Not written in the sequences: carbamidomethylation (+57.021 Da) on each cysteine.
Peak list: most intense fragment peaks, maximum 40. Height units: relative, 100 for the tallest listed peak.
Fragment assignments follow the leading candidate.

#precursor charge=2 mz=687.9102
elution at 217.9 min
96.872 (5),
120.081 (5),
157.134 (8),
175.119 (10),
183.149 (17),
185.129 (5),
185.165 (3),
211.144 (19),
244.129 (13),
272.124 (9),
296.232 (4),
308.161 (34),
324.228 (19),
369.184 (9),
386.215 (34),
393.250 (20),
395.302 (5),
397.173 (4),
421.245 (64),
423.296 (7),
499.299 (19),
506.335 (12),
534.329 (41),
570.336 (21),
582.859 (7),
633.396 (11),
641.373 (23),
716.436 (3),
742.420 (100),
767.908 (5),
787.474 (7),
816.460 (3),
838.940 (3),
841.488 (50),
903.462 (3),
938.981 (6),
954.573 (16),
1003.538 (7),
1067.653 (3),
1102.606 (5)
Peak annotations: 157.134 is AL-CO internal, 175.119 is y1, 183.149 is PL-CO internal, 185.129 is AL internal, 211.144 is PL internal, 244.129 is TAA internal, 308.161 is b3, 324.228 is PLL internal, 369.184 is y3-NH3, 386.215 is y3, 393.250 is a4, 421.245 is b4, 423.296 is VPLL internal, 499.299 is y4, 506.335 is a5, 534.329 is b5, 570.336 is y5, 582.859 is y11 2+, 633.396 is b6, 641.373 is y6, 716.436 is b7-H2O, 742.420 is y7, 787.474 is b8-H2O, 841.488 is y8, 954.573 is y9, 1067.653 is y10
First choice: [Gln->pyro-Glu]-QVPLLVTAALPNR (99%)
Chemical formula: C63H107N17O17
Mass error: +2.0 ppm
Intensity explained: 89%
Backbone bonds with an ion: 10 of 12
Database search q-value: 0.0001
Order taken from the database: Q1-V2, P11-N12

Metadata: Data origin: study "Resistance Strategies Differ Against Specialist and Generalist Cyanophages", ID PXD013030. The sample: organism: Synechococcus; treatment: cyanophage infection. Digestion enzyme: trypsin. Acquisition: HCD on Q Exactive.